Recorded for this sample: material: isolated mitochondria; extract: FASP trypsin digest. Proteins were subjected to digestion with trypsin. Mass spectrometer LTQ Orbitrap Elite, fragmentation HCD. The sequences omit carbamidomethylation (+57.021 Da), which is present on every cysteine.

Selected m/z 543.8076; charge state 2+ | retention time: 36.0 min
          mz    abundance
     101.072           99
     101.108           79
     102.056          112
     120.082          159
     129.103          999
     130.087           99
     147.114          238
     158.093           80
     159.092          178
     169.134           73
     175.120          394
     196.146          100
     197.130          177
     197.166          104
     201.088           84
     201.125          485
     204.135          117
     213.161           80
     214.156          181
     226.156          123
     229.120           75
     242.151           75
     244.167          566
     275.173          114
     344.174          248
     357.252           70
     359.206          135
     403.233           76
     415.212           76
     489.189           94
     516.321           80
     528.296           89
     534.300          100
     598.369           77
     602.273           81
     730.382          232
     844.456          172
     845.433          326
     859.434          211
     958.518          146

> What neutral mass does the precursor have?
Multiplying (m/z − 1.00728) by 2 gives a neutral mass of 1085.601 Da.

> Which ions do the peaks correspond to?
a1	101.108
Imm-E	102.056
y1-H2O	129.103
y1-NH3	130.087
y1	147.114
y2-H2O	226.156
y2	244.167
y3	357.252
internal TEEE	489.189
y7	845.433
y8	958.518

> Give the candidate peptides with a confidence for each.
KLTEEELPK (prob. 0.99)

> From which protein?
Mitochondrial 54S ribosomal protein MRP49 (CAALFM_C702120CA, Q5AH35), residues 138 to 146.

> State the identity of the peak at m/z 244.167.
The ion y2 accounts for m/z 244.167: the last 2 residues (PK), charge 1+.

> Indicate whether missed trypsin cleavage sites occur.
The sequence shows 1: after K1.

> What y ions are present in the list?
y1, y2, y3, y7 and y8.